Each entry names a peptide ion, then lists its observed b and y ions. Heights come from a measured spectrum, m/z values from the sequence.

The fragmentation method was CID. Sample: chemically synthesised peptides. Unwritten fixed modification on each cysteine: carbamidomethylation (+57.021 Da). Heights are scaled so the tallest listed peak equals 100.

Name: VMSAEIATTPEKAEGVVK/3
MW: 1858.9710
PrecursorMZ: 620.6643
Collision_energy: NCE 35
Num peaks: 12
231.116 5 b2
478.774 3 y9^2
529.298 3 y10^2
579.822 2 y11^2
602.351 5 y6
615.340 1 y12^2
671.882 8 y13^2
736.404 7 y14^2
771.922 6 y15^2
807.906 3 b16^2
815.438 100 y16^2
880.959 9 y17^2

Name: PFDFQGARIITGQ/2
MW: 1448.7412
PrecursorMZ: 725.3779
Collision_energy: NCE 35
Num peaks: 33
245.128 17 b2
305.146 18 y3
344.211 8 y6^2
360.155 33 b3
379.730 2 y7^2
408.240 3 y8^2
418.230 7 y4
460.225 16 b8^2
472.270 5 y9^2
507.224 17 b4
516.767 28 b9^2
531.314 11 y5
545.804 14 y10^2
573.309 22 b10^2
603.317 14 y11^2
623.833 51 b11^2
635.282 29 b5
652.343 100 b12^2
676.852 14 y12^2
687.415 33 y6
692.304 5 b6
758.452 15 y7
763.341 7 b7
815.473 70 y8
919.442 23 b8
943.532 30 y9
1032.526 27 b9
1090.600 29 y10
1145.610 98 b10
1205.627 27 y11
1246.658 14 b11
1303.679 21 b12
1352.696 5 y12

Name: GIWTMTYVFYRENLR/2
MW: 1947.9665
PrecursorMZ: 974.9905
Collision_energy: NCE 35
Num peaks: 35
288.203 13 y2
357.192 13 b3
402.246 73 y3
458.240 40 b4
499.264 13 y7^2
531.289 67 y4
548.799 20 y8^2
589.280 20 b5
630.330 33 y9^2
680.854 33 y10^2
687.390 27 y5
690.328 27 b6
709.850 7 b11^2
746.374 53 y11^2
774.371 20 b12^2
796.898 80 y12^2
831.393 27 b13^2
850.453 47 y6
853.391 40 b7
887.935 27 b14^2
889.938 87 y13^2
946.480 60 y14^2
952.460 67 b8
997.521 40 y7
1096.590 53 y8
1099.528 7 b9
1259.653 33 y9
1262.591 20 b10
1360.701 27 y10
1418.693 67 b11
1491.741 13 y11
1547.735 100 b12
1592.789 13 y12
1661.778 47 b13
1774.862 100 b14

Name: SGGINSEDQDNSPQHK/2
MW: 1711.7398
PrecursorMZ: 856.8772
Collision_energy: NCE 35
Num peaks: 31
284.172 9 y2
315.166 8 b4
412.230 12 y3
429.209 12 b5
477.225 2 y8^2
509.283 78 y4
516.241 8 b6
534.739 3 y9^2
596.315 48 y5
599.260 6 y10^2
642.776 14 y11^2
645.284 9 b7
699.798 82 y12^2
710.358 97 y6
756.340 18 y13^2
760.311 57 b8
783.824 25 b15^2
784.850 69 y14^2
813.361 12 y15^2
825.385 54 y7
888.369 9 b9
953.444 97 y8
1003.396 57 b10
1068.470 100 y9
1117.439 15 b11
1197.513 46 y10
1204.471 32 b12
1284.545 65 y11
1398.588 38 y12
1429.583 9 b14
1566.641 8 b15

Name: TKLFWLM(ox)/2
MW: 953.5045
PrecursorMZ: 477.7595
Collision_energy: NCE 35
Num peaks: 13
166.053 22 y1
230.150 42 b2
279.137 41 y2
343.234 17 b3
395.237 8 b6^2
427.236 2 y6^2
465.217 100 y3
490.302 85 b4
612.285 23 y4
676.382 43 b5
725.369 76 y5
789.466 32 b6
853.464 2 y6

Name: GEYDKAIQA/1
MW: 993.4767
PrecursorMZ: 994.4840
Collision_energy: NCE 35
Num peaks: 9
350.135 1 b3
465.162 6 b4
530.330 5 y5
593.257 15 b5
645.357 5 y6
664.294 36 b6
777.378 100 b7
808.420 10 y7
905.436 55 b8

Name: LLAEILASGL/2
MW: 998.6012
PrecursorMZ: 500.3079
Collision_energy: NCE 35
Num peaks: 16
189.123 8 y2
227.175 3 b2
276.155 23 y3
298.213 2 b3
347.193 65 y4
427.255 20 b4
460.277 99 y5
540.339 100 b5
573.361 19 y6
653.423 84 b6
702.403 2 y7
724.460 46 b7
773.440 2 y8
811.492 12 b8
868.514 11 b9
886.524 2 y9